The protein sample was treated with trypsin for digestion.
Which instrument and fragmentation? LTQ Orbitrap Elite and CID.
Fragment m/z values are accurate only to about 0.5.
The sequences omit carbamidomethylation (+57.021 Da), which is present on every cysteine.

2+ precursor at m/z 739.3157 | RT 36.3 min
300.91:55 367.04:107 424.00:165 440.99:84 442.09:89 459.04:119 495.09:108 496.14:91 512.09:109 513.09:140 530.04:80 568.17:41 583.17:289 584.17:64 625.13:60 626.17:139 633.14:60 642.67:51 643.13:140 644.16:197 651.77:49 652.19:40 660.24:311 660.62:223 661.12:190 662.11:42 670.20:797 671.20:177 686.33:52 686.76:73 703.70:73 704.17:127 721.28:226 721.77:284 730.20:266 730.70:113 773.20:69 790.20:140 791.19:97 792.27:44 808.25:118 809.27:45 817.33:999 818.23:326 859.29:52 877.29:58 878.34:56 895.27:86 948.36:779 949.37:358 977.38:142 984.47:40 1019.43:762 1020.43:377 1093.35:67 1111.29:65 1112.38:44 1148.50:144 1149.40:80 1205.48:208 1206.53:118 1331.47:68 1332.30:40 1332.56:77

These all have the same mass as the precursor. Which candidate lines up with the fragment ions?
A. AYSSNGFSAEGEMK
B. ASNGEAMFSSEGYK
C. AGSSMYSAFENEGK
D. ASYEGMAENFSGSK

Best fit: B
Per candidate, the matched b and y ions number 2 for A, 18 for B, 3 for C and 3 for D.

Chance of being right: 99%
Explained peaks:
m/z 367.04: y_3
m/z 440.99: b_5-H2O
m/z 442.09: b_5-NH3
m/z 459.04: b_5
m/z 512.09: b_6-H2O
m/z 513.09: b_6-NH3
m/z 530.04: b_6
m/z 583.17: y_5
m/z 584.17: y_5 iso1
m/z 633.14: a_7
m/z 643.13: b_7-H2O
m/z 644.16: b_7-NH3
m/z 652.19: y_6-H2O
m/z 660.24: y_12(2+)
m/z 670.20: y_6
m/z 671.20: y_6 iso1
m/z 703.70: y_13(2+)
m/z 730.20: precursor-H2O(2+)
m/z 790.20: b_8-H2O
m/z 808.25: b_8
m/z 809.27: b_8 iso1
m/z 817.33: y_7
m/z 818.23: y_7 iso1
m/z 877.29: b_9-H2O
m/z 895.27: b_9
m/z 948.36: y_8
m/z 949.37: y_8 iso1
m/z 1019.43: y_9
m/z 1020.43: y_9 iso1
m/z 1093.35: b_11-H2O
m/z 1111.29: b_11
m/z 1112.38: b_11 iso1
m/z 1148.50: y_10
m/z 1149.40: y_10 iso1
m/z 1205.48: y_11
m/z 1206.53: y_11 iso1
m/z 1331.47: b_13
m/z 1332.30: b_13 iso1